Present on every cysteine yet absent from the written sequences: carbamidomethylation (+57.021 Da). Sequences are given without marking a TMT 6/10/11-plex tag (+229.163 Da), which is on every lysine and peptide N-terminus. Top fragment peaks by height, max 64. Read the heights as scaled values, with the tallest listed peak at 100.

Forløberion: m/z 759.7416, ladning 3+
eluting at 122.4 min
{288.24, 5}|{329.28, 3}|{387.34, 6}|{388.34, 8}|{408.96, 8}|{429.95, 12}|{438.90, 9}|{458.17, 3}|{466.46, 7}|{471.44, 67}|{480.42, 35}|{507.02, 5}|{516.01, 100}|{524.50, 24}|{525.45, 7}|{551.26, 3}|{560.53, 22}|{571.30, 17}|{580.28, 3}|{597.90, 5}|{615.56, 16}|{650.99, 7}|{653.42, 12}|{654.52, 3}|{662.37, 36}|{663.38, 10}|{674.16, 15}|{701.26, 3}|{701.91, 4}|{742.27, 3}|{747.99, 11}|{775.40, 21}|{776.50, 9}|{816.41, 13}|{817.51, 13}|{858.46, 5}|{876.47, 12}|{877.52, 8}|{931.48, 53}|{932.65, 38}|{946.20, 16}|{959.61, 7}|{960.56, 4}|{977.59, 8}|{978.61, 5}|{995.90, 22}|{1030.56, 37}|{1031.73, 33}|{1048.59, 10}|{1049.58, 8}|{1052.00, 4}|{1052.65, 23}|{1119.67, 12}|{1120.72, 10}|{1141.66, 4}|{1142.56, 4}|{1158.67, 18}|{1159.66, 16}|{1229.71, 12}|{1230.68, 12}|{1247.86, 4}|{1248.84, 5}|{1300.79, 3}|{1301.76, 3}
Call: VFGEITTAAQVDYEHVIR
How sure: 0.99
Error: +1.1 ppm
Share of listed intensity explained: 71%
Backbone bonds with an ion: 15 of 17
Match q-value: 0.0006
From protein: S-adenosylmethionine synthase (PAPYR_3833, A0ABQ8UNS9)
Location: 58-75
Protein's organism: Paratrimastix pyriformis
Observed mass: 2276.203 Da
Order not shown by the fragments: F2-E4
Assignments:
288.24: y(2)+
329.28: b(1)+
387.34: y(3)+
388.34: b(5)++
408.96: y(6)++
438.90: b(6)++
466.46: y(7)++
516.01: y(8)++
524.50: y(4)+
525.45: y(4)+ isotope
560.53: b(9)++
580.28: y(9)++
615.56: y(10)++ or b(10)-H2O++
650.99: y(11)++
653.42: y(5)+
654.52: y(5)+ isotope
662.37: b(4)+
663.38: b(4)+ isotope
674.16: b(11)++
775.40: b(5)+
776.50: b(5)+ isotope
816.41: y(6)+
858.46: b(6)-H2O+
876.47: b(6)+
931.48: y(7)+
932.65: y(7)+ isotope
946.20: b(15)++
959.61: b(7)-H2O+
960.56: b(7)-H2O+ isotope
977.59: b(7)+
978.61: b(7)+ isotope
995.90: b(16)++
1030.56: y(8)+
1048.59: b(8)+
1049.58: b(8)+ isotope
1052.00: b(17)++
1119.67: b(9)+
1120.72: b(9)+ isotope
1158.67: y(9)+
1159.66: y(9)+ isotope
1229.71: y(10)+ or b(10)-H2O+
1230.68: b(10)-NH3+
1300.79: y(11)+
1301.76: y(11)+ isotope

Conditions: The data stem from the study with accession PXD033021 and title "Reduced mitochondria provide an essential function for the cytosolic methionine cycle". Source species: Paratrimastix pyriformis. Sample conditions: material: cells; tmt channels: differential centrifugation subcellular fractions (LOPIT). Digestion protease: trypsin. Acquired on Orbitrap Fusion with CID. Low-resolution MS/MS; allow 0.5 m/z on fragment masses.